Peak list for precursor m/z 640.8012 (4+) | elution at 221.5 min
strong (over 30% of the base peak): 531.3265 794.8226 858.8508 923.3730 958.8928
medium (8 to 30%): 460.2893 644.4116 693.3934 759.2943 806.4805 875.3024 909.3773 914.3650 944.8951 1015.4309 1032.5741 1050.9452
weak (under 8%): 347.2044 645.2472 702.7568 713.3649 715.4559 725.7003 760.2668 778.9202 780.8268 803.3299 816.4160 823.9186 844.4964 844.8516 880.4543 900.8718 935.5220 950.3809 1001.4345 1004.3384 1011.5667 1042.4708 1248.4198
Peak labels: y3 +ATR 347.2044, y4 +L 460.2893, y5 +A 531.3265, y6 +L 644.4116, y7 +A 715.4559, y8 +E 844.4964, y14^2 778.9202, b5 645.2472, b6 +D 760.2668, b7 +D 875.3024, b8 +E 1004.3384, b10 +ED 1248.4198, b11^2 +R 702.7568, b12^2 +L 759.2943, b13^2 +A 794.8226, b14^2 +Q 858.8508, b15^2 +E 923.3730, b16^2 +A 958.8928, b17^2 +L 1015.4309, b18^2 +A 1050.9452, b15-18^2 914.3650, b16-17^2 950.3809
Leading candidate: DREEDDDEEDRLAQEALALATR
Assignment confidence: secure
Monoisotopic mass: 2559.1685 Da; Precursor error: +2.8 ppm; Matched intensity: 73%; Cleavages seen: 14 of 21; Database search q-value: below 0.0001; Source protein: HEAT repeat-containing protein (BN1205_106360, B6KR25); Organism: Toxoplasma gondii; Residues the ladder does not order: D1-D5, E9-D10, A20-R22

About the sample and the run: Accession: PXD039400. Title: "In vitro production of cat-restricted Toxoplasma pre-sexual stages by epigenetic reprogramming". Species in the dataset: Homo sapiens and Toxoplasma gondii RH. Recorded for this sample: strain: RH AP2XII-1 mAID / AP2XI-2 mAID; material: infected human foreskin fibroblast cells; genotype: AP2XII-1 and AP2XI-2 conditional double knockdown (auxin-inducible degron); treatment: indole-3-acetic acid (AP2 depletion); time: 48 h; medium: DMEM with 10% fetal bovine serum. Proteolysis: trypsin. Instrument = Q Exactive HF.